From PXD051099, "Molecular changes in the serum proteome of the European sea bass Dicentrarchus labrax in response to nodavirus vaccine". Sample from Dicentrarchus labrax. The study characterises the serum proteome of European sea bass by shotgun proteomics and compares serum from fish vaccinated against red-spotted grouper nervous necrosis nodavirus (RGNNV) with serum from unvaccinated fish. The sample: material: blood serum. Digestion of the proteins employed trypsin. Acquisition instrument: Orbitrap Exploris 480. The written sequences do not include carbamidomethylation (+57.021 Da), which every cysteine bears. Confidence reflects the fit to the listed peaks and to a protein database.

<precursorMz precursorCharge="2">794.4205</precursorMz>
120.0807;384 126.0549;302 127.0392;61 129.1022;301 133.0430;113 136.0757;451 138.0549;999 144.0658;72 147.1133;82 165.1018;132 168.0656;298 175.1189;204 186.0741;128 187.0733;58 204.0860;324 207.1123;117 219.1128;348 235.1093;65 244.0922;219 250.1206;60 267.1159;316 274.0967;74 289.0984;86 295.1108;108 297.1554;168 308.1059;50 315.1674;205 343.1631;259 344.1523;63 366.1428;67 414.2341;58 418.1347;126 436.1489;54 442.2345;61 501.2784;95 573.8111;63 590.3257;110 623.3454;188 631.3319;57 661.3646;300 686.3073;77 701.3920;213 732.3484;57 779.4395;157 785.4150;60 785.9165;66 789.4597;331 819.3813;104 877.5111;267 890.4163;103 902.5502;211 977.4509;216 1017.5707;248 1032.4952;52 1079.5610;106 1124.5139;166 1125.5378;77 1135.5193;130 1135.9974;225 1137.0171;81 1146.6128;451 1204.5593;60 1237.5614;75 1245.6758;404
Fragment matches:
175.1189,y1+ +R
590.3257,y5+
661.3646,y6+ +A
789.4597,y7+ +K
902.5502,y8+ +I
1017.5707,y9+ +D
1146.6128,y10+ +E
573.8111,y10++
1245.6758,y11+ +V
623.3454,y11++
701.3920,y13++ +GV
187.0733,b2+ +AD
244.0922,b3+ +G
343.1631,b4+ +V
442.2345,b5+ +V
686.3073,b7+ +ED
315.1674,a4+
414.2341,a5+
785.4150,parent-H2O++
785.9165,parent-NH3++
Rank 1: ADGVVEDIKASQLSR
Assignment confidence: near certain, 99%
Lower-ranked matches: none
Monoisotopic mass: 1586.8264 Da
Backbone bonds with an ion: 10 of 14
Protein: Apolipoprotein Eb (A0A8C4DAF8)
Precursor neutral mass: 1586.826 Da